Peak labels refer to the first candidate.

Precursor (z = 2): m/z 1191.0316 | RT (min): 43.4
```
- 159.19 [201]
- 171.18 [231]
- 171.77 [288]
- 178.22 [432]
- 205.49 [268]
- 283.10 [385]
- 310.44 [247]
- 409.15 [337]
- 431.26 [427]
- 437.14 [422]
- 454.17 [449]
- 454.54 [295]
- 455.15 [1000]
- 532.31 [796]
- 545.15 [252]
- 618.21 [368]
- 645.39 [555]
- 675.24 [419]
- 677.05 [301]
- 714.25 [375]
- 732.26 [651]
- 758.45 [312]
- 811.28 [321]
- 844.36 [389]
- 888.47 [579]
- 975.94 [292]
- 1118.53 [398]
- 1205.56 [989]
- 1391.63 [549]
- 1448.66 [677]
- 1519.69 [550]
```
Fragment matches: 431.26 y4, 532.31 y5, 645.39 y6, 888.47 y9, 1118.53 y11, 1205.56 y12, 1391.63 y13, 1448.66 y14, 1519.69 y15, 283.10 b3-NH3, 454.17 b5-H2O, 455.15 b5-NH3, 618.21 b6-NH3, 675.24 b7-NH3, 732.26 b8-NH3, 844.36 b9-H2O
Peptide: QGNGDYGGIAGWSDDGADITNAVK
Match confidence: highly likely, 90%
Other candidates: none
Mods: none
Molecular formula: C100H149N29O39
Precursor mass error: -3.4 ppm
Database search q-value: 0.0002
From protein: GldJ (gldJ, A5FJM9)
Location: 320-343
Species: Flavobacterium johnsoniae
Residues whose order the peaks leave open: Q1-I9, G16-D18, N21-K24

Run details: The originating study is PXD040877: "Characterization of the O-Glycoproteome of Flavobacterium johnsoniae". Sample species: Flavobacterium johnsoniae UW101. Experimental condition: strain: UW101; extract: SDS-PAGE gel bands, trypsin digest. The protease here was trypsin. These spectra were measured on Orbitrap Fusion Lumos.